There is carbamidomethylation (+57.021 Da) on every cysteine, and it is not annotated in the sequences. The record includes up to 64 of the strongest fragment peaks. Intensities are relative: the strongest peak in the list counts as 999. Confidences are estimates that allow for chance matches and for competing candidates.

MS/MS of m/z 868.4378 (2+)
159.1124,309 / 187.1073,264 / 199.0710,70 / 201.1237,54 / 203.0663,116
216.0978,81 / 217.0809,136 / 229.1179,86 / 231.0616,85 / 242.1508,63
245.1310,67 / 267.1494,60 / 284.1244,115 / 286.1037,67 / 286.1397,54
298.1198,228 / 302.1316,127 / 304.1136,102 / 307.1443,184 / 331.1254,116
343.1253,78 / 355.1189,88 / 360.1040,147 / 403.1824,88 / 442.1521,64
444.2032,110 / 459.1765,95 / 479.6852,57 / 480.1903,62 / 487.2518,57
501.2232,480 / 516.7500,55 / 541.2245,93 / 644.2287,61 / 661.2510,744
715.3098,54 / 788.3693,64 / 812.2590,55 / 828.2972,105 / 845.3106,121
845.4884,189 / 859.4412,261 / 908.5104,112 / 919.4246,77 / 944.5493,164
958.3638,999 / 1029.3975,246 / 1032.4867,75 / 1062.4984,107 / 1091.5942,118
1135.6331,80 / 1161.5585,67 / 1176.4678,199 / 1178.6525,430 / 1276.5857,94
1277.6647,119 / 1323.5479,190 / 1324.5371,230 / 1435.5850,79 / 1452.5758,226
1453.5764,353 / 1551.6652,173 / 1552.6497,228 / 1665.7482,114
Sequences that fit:
1. QSDQVSFVSLVEELR | highly likely, 90%
Modifications: none
Calculated monoisotopic mass: 1734.8788 Da
Precursor error: -10.2 ppm
Intensity explained: 17%
Cleavages seen: 7 of 14
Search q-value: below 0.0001
Precursor neutral mass: 1734.861 Da
Order not shown by the fragments: Q1-S2, S9-R15
Ions assigned:
ion	m/z
y7	845.4884
y8	944.5493
y9	1091.5942
y10	1178.6525
b2	216.0978
b3	331.1254
b4	459.1765
b2-NH3	199.0710
b4-NH3	442.1521
b5-NH3	541.2245
precursor-H2O 2+	859.4412

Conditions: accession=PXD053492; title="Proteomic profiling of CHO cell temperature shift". Sampled organism(s): Cricetulus griseus. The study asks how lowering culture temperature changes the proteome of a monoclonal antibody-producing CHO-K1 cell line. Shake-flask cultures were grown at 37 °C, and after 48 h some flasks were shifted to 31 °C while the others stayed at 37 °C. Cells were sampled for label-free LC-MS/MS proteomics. Experimental condition: strain: CHO-K1 (monoclonal antibody producing); material: cells; medium: SFM-II; treatment: 37 °C (no shift). The proteins were cleaved with trypsin. Instrument = Orbitrap Eclipse; fragmentation = HCD.